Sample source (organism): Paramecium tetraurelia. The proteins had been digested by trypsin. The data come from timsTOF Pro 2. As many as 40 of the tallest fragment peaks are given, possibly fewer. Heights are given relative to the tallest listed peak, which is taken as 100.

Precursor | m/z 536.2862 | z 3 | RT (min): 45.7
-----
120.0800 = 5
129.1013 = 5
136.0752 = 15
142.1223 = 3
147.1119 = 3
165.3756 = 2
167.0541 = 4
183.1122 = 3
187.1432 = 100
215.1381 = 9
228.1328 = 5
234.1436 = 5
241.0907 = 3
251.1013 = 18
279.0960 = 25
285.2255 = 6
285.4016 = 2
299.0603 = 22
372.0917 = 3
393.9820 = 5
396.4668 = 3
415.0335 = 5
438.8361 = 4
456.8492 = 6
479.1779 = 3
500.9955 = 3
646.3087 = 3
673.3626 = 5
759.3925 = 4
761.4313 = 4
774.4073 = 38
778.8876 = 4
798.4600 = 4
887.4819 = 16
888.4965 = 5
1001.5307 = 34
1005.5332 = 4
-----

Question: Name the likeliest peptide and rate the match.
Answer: TIDYLNLTGRPESK
Est. probability: 99%

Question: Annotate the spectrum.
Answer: 129.1013 -> y1-H2O | 136.0752 -> imm. Y | 147.1119 -> y1 | 187.1432 -> a2 | 215.1381 -> b2 | 228.1328 -> int LN | 234.1436 -> y2 | 251.1013 -> int DY-CO | 279.0960 -> int DY | 673.3626 -> y6 | 774.4073 -> y7 | 887.4819 -> y8 | 1001.5307 -> y9